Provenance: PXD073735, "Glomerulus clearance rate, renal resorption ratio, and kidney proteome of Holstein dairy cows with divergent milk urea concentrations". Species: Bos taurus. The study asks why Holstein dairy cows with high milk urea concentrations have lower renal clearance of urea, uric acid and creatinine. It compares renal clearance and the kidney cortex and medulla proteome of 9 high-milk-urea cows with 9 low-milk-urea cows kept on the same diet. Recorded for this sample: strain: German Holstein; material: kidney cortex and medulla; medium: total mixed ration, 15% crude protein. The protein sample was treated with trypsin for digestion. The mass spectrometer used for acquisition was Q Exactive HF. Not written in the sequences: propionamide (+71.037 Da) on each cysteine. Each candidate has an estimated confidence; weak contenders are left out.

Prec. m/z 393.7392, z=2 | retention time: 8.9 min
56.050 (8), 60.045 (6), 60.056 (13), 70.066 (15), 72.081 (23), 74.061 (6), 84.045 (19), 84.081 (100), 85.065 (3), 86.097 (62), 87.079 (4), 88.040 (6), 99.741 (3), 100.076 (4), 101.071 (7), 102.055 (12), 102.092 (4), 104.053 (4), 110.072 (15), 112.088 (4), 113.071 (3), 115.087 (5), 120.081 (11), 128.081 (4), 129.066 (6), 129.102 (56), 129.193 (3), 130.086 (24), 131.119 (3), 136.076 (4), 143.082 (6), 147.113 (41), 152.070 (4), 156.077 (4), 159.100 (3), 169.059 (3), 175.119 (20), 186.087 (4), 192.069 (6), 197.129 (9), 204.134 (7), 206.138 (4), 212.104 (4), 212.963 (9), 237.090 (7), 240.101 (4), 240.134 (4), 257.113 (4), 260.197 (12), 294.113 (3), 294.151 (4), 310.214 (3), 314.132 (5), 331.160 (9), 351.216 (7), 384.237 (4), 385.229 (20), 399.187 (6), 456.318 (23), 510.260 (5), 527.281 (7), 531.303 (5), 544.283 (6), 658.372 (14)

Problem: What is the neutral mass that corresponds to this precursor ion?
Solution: 785.464 Da, i.e. (m/z − 1.00728) × 2.

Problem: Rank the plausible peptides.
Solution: {"KSDPVIK": "probable, 90%"}

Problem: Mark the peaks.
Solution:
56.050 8 unassigned
60.045 6 immonium S
60.056 13 unassigned
70.066 15 immonium P
72.081 23 immonium V
74.061 6 unassigned
84.045 19 unassigned
84.081 100 immonium K-NH3
85.065 3 unassigned
86.097 62 immonium L/I
87.079 4 unassigned
88.040 6 immonium D
99.741 3 unassigned
100.076 4 unassigned
101.071 7 unassigned
102.055 12 unassigned
102.092 4 unassigned
104.053 4 unassigned
110.072 15 unassigned
112.088 4 unassigned
113.071 3 unassigned
115.087 5 unassigned
120.081 11 unassigned
128.081 4 unassigned
129.066 6 unassigned
129.102 56 y1-H2O
129.193 3 unassigned
130.086 24 y1-NH3
131.119 3 unassigned
136.076 4 unassigned
143.082 6 unassigned
147.113 41 y1
152.070 4 unassigned
156.077 4 unassigned
159.100 3 unassigned
169.059 3 unassigned
175.119 20 unassigned
186.087 4 unassigned
192.069 6 unassigned
197.129 9 unassigned
204.134 7 unassigned
206.138 4 unassigned
212.104 4 unassigned
212.963 9 unassigned
237.090 7 unassigned
240.101 4 unassigned
240.134 4 unassigned
257.113 4 unassigned
260.197 12 y2
294.113 3 unassigned
294.151 4 unassigned
310.214 3 int PVI
314.132 5 b3-NH3
331.160 9 b3
351.216 7 unassigned
384.237 4 unassigned
385.229 20 precursor-NH3 2+
399.187 6 int SDPV
456.318 23 y4
510.260 5 b5-NH3
527.281 7 b5
531.303 5 unassigned
544.283 6 unassigned
658.372 14 y6

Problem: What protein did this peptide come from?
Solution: NADH-cytochrome b5 reductase 3 (CYB5R3, P07514), residues 164 to 170.